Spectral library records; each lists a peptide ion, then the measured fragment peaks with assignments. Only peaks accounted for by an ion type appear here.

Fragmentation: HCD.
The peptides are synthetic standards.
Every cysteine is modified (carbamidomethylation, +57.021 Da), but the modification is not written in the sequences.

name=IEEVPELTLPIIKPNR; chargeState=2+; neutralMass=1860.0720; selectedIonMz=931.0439
mass | rel_int | annotation
175.118 | 6 | y1+
215.139 | 13 | a2+
227.102 | 8 | internal PE
227.175 | 3 | internal II
243.135 | 39 | b2+
259.092 | 5 | internal EE
340.188 | 10 | internal PEL
344.183 | 3 | a3+
358.163 | 7 | internal EEV
372.176 | 53 | b3+
386.211 | 11 | y3+
443.251 | 4 | a4+
471.244 | 6 | b4+
514.311 | 8 | y4+
554.320 | 6 | internal PELTL
695.925 | 34 | y12++
837.530 | 50 | y7+
950.625 | 10 | y8+
1051.657 | 19 | y9+
1164.743 | 11 | y10+
1293.788 | 5 | y11+
1373.825 | 4 | y12-NH3+
1390.843 | 100 | y12+
Reliability: 99%

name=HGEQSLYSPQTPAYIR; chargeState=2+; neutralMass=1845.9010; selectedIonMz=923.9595
mass | rel_int | annotation
110.071 | 69 | imm H
167.093 | 9 | a2+
175.119 | 23 | y1+
195.088 | 75 | b2+
288.204 | 6 | y2+
306.120 | 40 | b3-H2O+
315.130 | 7 | internal GEQ
324.130 | 42 | b3+
424.195 | 9 | a4+
452.189 | 34 | b4+
521.211 | 18 | b5-H2O+
539.220 | 19 | b5+
602.332 | 10 | y5-NH3+
619.355 | 43 | y5+
624.311 | 17 | a6+
634.294 | 31 | b6-H2O+
652.307 | 30 | b6+
720.399 | 11 | y6+
787.373 | 16 | a7+
797.354 | 9 | b7-H2O+
815.368 | 30 | b7+
884.387 | 16 | b8-H2O+
902.403 | 28 | b8+
914.954 | 30 | precursor-H2O++
915.450 | 47 | precursor-NH3++
945.515 | 100 | y8+
1032.547 | 86 | y9+
1195.609 | 82 | y10+
1228.558 | 7 | b11+
1308.696 | 31 | y11+
1395.729 | 38 | y12+
1506.753 | 7 | y13-NH3+
1523.791 | 21 | y13+
1652.827 | 19 | y14+
1709.849 | 27 | y15+
Reliability: 99%

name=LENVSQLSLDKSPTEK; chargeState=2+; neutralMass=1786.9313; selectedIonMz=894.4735
mass | rel_int | annotation
186.124 | 26 | internal NV-CO
214.118 | 14 | internal NV
215.139 | 16 | a2+
243.134 | 43 | b2+
244.092 | 15 | internal EN
276.155 | 15 | y2+
357.176 | 100 | b3+
428.252 | 29 | a4+
456.244 | 37 | b4+
474.256 | 60 | y4+
543.277 | 17 | b5+
561.288 | 46 | y5+
666.858 | 20 | y12++
689.385 | 38 | y6+
716.382 | 13 | y13++
773.413 | 28 | y14++
804.404 | 26 | y7+
829.424 | 17 | y15-NH3++
885.466 | 46 | precursor-H2O++
885.956 | 23 | precursor-NH3++
917.498 | 22 | y8+
1004.526 | 76 | y9+
1117.615 | 45 | y10+
1228.643 | 16 | y11-NH3+
1245.667 | 17 | y11+
1314.685 | 18 | b12+
1332.703 | 84 | y12+
Reliability: 99%